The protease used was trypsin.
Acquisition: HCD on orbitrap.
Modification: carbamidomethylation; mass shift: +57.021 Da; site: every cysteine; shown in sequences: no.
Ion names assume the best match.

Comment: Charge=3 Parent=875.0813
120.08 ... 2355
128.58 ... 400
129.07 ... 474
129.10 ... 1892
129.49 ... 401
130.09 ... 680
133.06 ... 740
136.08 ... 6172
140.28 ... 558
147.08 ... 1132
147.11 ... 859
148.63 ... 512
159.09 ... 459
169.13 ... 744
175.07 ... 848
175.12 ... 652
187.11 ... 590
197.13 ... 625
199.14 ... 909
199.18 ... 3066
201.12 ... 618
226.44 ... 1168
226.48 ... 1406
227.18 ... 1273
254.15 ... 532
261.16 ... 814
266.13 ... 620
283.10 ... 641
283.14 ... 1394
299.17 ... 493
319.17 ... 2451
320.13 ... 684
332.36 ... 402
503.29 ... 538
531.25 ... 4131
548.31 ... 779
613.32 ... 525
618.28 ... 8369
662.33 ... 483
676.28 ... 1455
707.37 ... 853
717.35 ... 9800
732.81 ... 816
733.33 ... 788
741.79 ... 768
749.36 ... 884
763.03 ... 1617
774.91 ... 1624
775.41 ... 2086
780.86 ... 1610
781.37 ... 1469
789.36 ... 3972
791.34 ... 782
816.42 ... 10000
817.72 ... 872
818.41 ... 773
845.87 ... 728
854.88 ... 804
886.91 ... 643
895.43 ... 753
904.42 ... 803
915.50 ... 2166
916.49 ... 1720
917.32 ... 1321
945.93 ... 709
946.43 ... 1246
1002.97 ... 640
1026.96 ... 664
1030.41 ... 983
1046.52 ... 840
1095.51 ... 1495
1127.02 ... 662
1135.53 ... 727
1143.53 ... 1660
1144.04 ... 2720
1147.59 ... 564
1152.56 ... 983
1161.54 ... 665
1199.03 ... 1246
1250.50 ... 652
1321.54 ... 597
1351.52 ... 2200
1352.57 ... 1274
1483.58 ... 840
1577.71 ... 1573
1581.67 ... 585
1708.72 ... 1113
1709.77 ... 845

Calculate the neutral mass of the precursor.
2622.222 Da, from (m/z − 1.00728) × 3.

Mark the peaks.
- y1 +R, 175.12
- y3 +SG, 319.17
- y5 +PD, 531.25
- y5^2, 266.13
- y6 +S, 618.28
- y7 +V, 717.35
- y8 +V, 816.42
- y9 +V, 915.50
- y10 +M, 1046.52
- y11 +D, 1161.54
- y22^2, 1199.03
- b2 +LL, 227.18
- b5 +TGY, 548.31
- b10, 1147.59
- b14, 1577.71
- b14^2, 789.36
- b15^2 +M, 854.88
- b16^2 +V, 904.42
- b20^2, 1095.51
- y11-18, 1143.53
- b15-18^2, 845.87
- b16-18^2, 895.43
- b21-18^2, 1144.04
- a2, 199.18
- int VS, 187.11
- int VV, 199.14
- imm. Y, 136.08

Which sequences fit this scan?
LLTGYIGEHYADEDMVVVSPDSGR
Conf.: 99%
Alternatives: none